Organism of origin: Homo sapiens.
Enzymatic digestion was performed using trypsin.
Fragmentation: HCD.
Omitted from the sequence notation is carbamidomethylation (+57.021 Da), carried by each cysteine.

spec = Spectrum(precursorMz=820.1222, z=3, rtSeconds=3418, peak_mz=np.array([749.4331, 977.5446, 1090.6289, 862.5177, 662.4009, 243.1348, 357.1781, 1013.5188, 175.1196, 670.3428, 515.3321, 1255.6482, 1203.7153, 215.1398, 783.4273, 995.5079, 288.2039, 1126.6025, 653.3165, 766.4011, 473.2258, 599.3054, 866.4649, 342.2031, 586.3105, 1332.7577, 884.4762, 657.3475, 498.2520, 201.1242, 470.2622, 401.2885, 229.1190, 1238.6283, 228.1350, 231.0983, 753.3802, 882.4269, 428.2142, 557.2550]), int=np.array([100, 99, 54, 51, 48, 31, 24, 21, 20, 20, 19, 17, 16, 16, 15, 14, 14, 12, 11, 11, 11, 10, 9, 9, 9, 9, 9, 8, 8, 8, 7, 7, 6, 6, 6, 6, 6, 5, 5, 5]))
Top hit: IENLEALTELEILDISFNLLR, very strong, 99%
Molecular formula: C111H184N26O36 | Calculated mass: 2457.3367 Da | Bond coverage: 19 of 20 | Protein: Protein phosphatase 1 regulatory subunit 7 (PPP1R7, Q15435) | Organism: Homo sapiens
Assignments:
749.4331,y6
977.5446,y8
1090.6289,y9
862.5177,y7
662.4009,y5
243.1348,b2
357.1781,b3
1013.5188,b9
175.1196,y1
670.3428,b6
515.3321,y4
1255.6482,b11
1203.7153,y10
215.1398,a2
783.4273,b7
995.5079,b9-18
288.2039,y2
1126.6025,b10
653.3165,b6-17
766.4011,b7-17
473.2258,int(TELE)
599.3054,b5
866.4649,b8-18
342.2031,int(ILD)
1332.7577,y11
884.4762,b8
201.1242,int(IS)
470.2622,b4
401.2885,y3
229.1190,int(LD)
1238.6283,b11-17
228.1350,int(NL)
231.0983,int(TE)
428.2142,int(NLEA)